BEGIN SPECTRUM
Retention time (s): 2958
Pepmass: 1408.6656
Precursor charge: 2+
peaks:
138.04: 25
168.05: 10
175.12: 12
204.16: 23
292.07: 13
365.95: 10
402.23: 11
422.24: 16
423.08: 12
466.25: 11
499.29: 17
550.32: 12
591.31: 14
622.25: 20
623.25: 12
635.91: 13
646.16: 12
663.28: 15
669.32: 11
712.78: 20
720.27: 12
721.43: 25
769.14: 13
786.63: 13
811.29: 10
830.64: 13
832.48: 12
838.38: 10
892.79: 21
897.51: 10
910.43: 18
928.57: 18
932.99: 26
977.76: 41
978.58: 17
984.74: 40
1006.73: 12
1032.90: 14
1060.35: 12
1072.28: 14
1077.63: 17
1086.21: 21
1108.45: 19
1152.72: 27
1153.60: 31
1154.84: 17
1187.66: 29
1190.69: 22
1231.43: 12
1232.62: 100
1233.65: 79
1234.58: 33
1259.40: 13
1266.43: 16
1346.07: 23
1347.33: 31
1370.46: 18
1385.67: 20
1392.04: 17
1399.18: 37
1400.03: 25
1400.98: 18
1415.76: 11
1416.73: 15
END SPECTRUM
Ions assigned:
- 422.24: y3
- 550.32: y4
- 663.28: y5
- 928.57: y7
- 1231.43: y10
- 1385.67: y12
- 984.74: y18²⁺
- 622.25: b5
- 721.43: b6
- 1190.69: b10
- 1077.63: b20²⁺
- 832.48: b7-NH3
- 466.25: a4
- 1399.18: prec-H2O²⁺
Match: AQMYQVQVNQGPSPGMGDQHLQFQK, 90%
PTMs: none; Formula: C121H186N36O38S2; Monoisotopic mass: 2815.3170 Da; Error: -0.1 ppm; Matched intensity: 21%; Species: Mus musculus

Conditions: The sample originates from Mus musculus. The peptides result from digestion with trypsin. Instrument = Orbitrap Fusion; fragmentation = HCD. Fragments were measured at unit resolution, so match them within 0.5 m/z.